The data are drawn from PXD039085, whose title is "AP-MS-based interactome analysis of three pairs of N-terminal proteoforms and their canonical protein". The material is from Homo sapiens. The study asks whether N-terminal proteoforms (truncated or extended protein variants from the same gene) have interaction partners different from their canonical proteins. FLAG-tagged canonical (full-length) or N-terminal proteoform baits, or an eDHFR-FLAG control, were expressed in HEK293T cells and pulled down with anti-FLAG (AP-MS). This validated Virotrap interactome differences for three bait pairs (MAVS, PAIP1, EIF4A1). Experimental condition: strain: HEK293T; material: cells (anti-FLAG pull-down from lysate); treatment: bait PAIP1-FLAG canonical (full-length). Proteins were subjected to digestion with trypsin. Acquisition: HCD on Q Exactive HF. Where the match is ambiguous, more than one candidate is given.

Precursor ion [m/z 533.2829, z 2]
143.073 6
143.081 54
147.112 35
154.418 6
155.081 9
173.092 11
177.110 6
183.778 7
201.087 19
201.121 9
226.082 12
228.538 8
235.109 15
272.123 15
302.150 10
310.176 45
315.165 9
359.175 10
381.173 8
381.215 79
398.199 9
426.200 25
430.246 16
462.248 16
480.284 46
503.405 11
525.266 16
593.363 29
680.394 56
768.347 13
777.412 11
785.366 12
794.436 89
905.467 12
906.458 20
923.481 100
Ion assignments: 147.112 y1, 310.176 y2, 381.215 y3, 480.284 y4, 593.363 y5, 680.394 y6, 794.436 y7, 923.481 y8, 462.248 y8++, 143.081 b2, 272.123 b3, 777.412 y7-NH3, 905.467 y8-H2O, 906.458 y8-NH3, 173.092 int. AE-CO, 201.087 int. AE, 201.121 int. SL, 235.109 int. AY, 315.165 int. NSL
Peptide candidates:
1. AAENSLVAYK (confidence 0.99)
Elemental formula: C47H76N12O16
Error: +1.0 ppm
Share of listed intensity explained: 78%
Bonds covered: 8 of 9
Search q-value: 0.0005
From protein: 14-3-3 protein epsilon (YWHAE, P62258)
Neutral mass: 1064.551 Da
Order not shown by the fragments: none